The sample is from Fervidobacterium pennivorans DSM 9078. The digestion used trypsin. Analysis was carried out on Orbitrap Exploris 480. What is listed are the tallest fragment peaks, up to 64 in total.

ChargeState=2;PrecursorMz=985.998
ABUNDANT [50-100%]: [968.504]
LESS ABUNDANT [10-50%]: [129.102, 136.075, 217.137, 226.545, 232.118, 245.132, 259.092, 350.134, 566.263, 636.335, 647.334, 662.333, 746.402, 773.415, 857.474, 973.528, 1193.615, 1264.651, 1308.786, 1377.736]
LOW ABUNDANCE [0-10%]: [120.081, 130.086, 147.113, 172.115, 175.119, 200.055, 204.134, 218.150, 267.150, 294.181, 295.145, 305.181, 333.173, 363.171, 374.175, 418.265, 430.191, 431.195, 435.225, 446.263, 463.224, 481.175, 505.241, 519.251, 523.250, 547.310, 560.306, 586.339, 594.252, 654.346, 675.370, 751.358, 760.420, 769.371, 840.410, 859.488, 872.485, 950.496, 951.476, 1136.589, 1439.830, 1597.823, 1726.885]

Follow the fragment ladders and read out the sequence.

The precursor has m/z 985.998 and charge 2+, which gives a neutral mass of 1969.981 Da.

y series, read from the C-terminus, starting from water plus a proton (19.018):
y1 147.113: +128.095 = K
y2 204.134: +57.021 = G
y3 305.181: +101.047 = T
y4 418.265: +113.084 = L/I
y5 547.310: +129.045 = E
y6 675.370: +128.060 = Q
y7 746.402: +71.032 = A
y8 859.488: +113.086 = L/I
y9 973.528: +114.040 = N
y10 1136.589: +163.061 = Y
y11 1193.615: +57.026 = G
y12 1264.651: +71.036 = A
y13 1377.736: +113.085 = L/I
y15 1597.823: +220.087 = a gap that could be G + Y
Mass difference, last y ion to MH+: 373.17 = an unread stretch

For the b series, read from the N-terminus and start from a proton (1.007):
b2 245.132: +244.125 = a gap that could be F + P, or L/I + M
b3 374.175: +129.043 = E
b4 431.195: +57.020 = G
b5 594.252: +163.057 = Y

Result: [gap 244.125]EGYLAGYNLAQELTGK, incomplete where a mass is shown. Each L may be isoleucine.

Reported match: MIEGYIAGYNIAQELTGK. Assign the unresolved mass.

Gap 244.125 -> MI (244.125)
Total: 1969.982 Da calculated, 1969.981 Da from the precursor.

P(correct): 0.99
Annotated peaks: 1264.651 [y12]; 217.137 [a2]; 1193.615 [y11]; 129.102 [y1-H2O]; 1377.736 [y13]; 245.132 [b2]; 746.402 [y7]; 566.263 [a5]; 136.075 [immonium Y]; 350.134 [int EGY]; 973.528 [y9]; 594.252 [b5]; 147.113 [y1]; 1136.589 [y10]; 675.370 [y6]; 305.181 [y3]; 431.195 [b4]; 547.310 [y5]; 1597.823 [y15]; 204.134 [y2]; 859.488 [y8]; 418.265 [y4]; 130.086 [y1-NH3]; 374.175 [b3]